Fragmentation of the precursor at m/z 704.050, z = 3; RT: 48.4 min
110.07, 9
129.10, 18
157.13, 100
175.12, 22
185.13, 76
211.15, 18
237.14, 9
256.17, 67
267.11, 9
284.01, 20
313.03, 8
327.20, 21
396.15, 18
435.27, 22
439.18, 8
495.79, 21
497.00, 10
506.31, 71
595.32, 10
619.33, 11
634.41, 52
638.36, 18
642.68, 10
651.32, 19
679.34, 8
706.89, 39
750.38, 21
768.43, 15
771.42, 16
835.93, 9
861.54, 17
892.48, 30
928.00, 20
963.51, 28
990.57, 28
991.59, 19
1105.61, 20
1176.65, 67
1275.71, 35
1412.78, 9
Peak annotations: 175.12 = y1, 435.27 = y3, 506.31 = y4, 634.41 = y5, 861.54 = y7, 990.57 = y8, 495.79 = y8++, 1105.61 = y9, 1176.65 = y10, 1275.71 = y11, 638.36 = y11++, 1412.78 = y12, 706.89 = y12++, 771.42 = y13++, 835.93 = y14++, 892.48 = y15++, 928.00 = y16++, 963.51 = y17++, 642.68 = y17+++, 185.13 = b2, 256.17 = b3, 327.20 = b4, 157.13 = a2, 237.14 = HV internal, 267.11 = EH internal, 396.15 = EEH internal, 110.07 = imm. H
Leading candidate: ALAALEEHVADENLKAFLR
Reliability: almost certain, 99%
Calculated monoisotopic mass: 2109.1219 Da
Matched intensity: 82%
Bonds covered: 15 of 18
Protein: Oxidoreductase-like domain-containing protein 1 (OXLD1, Q5BKU9)
Position in protein: 118-136
Protein's organism: Homo sapiens
Stretches of unproven order: A1-L2, N13-L14, F17-L18

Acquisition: Origin (species): Homo sapiens. The peptides come from proteins digested with trypsin. The fragments were produced by HCD.